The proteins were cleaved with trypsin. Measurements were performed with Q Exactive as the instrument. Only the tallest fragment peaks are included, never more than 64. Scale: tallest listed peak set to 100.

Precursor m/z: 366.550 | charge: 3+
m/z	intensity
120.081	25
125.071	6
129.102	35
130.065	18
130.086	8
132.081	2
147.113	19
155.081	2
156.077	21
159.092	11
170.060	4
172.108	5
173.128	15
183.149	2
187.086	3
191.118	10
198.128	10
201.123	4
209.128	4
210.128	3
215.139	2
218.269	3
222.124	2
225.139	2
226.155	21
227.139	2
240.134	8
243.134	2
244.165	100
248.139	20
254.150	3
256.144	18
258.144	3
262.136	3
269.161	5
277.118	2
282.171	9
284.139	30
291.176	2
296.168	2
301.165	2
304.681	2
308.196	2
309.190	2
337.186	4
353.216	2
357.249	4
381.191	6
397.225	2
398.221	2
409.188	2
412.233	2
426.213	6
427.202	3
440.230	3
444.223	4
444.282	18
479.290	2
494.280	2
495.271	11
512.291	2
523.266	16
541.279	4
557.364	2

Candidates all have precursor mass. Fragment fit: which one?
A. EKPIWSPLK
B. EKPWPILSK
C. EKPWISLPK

Pick C, EKPWISLPK. Matched b and y ions per candidate: 4 for A, 4 for B and 7 for C.

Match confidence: firm
Fragment ions: {"129.10": "y1-H2O", "130.09": "y1-NH3", "147.11": "y1", "159.09": "W immonium", "226.16": "y2-H2O", "227.14": "y2-NH3", "240.13": "b2-H2O", "244.17": "y2", "258.14": "b2", "262.14": "b4-H2O^2+", "337.19": "b3-H2O", "357.25": "y3", "397.23": "internal-PWI", "412.23": "y7-NH3^2+", "444.28": "y4", "523.27": "b4-H2O", "541.28": "b4", "557.36": "y5"}